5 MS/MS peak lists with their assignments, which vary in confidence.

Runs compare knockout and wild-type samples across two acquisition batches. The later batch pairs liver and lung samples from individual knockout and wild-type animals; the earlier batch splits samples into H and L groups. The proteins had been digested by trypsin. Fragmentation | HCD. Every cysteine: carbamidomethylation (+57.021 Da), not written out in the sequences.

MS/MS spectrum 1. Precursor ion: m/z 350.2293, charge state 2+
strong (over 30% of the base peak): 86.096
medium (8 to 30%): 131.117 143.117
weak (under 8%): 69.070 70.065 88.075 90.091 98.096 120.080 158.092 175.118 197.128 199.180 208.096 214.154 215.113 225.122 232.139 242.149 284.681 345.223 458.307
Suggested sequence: LGALLGR (50%) or ALGILGR (35%) or LAGLIGR (15%)
Measured neutral mass: 698.444 Da
Annotated peaks (first sequence): {"immonium L/I": 86.096, "a2": 143.117, "y4": 458.307, "b3": 242.149, "y2": 232.139, "y3": 345.223, "y1": 175.118, "a3": 214.154, "y2-NH3": 215.113, "y1-NH3": 158.092}

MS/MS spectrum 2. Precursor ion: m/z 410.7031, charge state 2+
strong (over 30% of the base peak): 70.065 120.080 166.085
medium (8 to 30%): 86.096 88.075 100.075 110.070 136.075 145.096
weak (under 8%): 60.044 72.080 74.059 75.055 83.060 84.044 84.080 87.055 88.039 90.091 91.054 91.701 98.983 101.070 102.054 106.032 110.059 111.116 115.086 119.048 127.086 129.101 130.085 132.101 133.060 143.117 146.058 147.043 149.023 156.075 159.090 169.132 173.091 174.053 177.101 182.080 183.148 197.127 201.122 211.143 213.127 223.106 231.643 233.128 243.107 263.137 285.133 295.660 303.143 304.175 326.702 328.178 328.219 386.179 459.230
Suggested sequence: none found
Measured neutral mass: 819.392 Da

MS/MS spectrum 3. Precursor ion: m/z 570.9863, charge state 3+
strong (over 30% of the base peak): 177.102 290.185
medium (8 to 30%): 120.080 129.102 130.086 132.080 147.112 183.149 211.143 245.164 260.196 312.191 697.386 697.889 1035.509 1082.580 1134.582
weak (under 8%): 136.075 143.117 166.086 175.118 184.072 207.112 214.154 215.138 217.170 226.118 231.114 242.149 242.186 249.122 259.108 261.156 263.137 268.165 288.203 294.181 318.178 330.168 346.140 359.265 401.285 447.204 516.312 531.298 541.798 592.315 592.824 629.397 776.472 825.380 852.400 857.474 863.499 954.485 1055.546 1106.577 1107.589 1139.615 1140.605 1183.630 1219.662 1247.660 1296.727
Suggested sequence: no peptide assigned
Measured neutral mass: 1709.937 Da

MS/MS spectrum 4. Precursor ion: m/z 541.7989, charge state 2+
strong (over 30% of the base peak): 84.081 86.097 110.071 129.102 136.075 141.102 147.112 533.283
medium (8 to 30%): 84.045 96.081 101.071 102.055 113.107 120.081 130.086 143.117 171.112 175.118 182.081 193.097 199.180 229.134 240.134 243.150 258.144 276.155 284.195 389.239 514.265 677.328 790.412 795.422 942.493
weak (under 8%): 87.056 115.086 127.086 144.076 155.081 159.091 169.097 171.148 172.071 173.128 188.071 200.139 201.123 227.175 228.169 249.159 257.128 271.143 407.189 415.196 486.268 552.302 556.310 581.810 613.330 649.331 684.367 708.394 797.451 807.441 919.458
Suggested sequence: none found
Measured neutral mass: 1081.583 Da

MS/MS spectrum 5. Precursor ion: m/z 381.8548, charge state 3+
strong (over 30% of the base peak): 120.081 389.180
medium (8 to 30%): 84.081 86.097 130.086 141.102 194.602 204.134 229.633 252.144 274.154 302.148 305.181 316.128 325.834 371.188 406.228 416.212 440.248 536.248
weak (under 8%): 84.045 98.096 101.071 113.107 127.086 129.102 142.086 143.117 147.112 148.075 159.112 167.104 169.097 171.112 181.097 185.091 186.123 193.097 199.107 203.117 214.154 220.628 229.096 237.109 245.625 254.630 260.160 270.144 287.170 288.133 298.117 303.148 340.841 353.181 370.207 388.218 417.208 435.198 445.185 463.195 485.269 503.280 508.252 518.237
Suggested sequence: no peptide assigned
Measured neutral mass: 1142.543 Da